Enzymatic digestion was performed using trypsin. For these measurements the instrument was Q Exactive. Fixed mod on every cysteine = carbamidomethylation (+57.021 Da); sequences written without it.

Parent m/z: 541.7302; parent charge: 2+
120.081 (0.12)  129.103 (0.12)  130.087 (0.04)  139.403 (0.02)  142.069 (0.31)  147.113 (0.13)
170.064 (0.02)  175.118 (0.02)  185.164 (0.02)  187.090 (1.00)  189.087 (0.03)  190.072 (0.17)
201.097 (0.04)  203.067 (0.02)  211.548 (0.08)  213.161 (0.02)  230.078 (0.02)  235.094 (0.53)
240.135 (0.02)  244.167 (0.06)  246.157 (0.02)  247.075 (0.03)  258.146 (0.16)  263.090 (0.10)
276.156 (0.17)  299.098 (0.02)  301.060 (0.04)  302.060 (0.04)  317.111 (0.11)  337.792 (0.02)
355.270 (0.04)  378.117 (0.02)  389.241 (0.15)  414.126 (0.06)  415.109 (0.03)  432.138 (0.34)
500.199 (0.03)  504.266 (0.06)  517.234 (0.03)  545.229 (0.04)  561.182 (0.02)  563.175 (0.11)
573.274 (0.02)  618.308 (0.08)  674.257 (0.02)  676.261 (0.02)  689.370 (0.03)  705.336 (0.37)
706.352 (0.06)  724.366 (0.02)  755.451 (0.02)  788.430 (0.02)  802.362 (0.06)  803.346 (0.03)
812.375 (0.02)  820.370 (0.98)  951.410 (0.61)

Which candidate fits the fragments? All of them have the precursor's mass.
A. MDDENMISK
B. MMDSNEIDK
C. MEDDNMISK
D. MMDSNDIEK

Select D (MMDSNDIEK). Matching the b and y ions to the spectrum gives 3 for A, 8 for B, 2 for C and 10 for D.

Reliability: almost certain
Peak annotations: 147.113: y(1)+; 276.156: y(2)+; 389.241: y(3)+; 504.266: y(4)+; 618.308: y(5)+; 705.336: y(6)+; 820.370: y(7)+; 951.410: y(8)+; 263.090: b(2)+; 378.117: b(3)+; 129.103: y(1)-H2O+; 130.087: y(1)-NH3+; 258.146: y(2)-H2O+; 802.362: y(7)-H2O+; 803.346: y(7)-NH3+; 561.182: b(5)-H2O+; 235.094: a(2)+; 203.067: int DS; 230.078: int ND; 247.075: int MD; 299.098: int DSN-H2O; 317.111: int DSN; 432.138: int DSND